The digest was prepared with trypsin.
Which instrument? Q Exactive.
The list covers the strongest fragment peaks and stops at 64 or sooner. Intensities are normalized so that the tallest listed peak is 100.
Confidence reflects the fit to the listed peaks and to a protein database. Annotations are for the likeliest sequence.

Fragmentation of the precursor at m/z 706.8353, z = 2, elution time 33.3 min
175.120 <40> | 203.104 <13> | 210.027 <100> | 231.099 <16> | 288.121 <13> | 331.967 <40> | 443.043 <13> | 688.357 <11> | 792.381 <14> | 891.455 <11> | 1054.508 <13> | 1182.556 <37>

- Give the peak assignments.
  175.120 (y1) | 1182.556 (y11) | 231.099 (b2) | 792.381 (y7) | 203.104 (a2) | 288.121 (b3) | 1054.508 (y9) | 891.455 (y8)

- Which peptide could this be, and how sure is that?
  TEGAYVETSDGKR
P(correct): 0.99

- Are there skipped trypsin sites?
  The missed-cleavage count is 1, with no cut after K12.

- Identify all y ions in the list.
  y1, y7, y8, y9 and y11.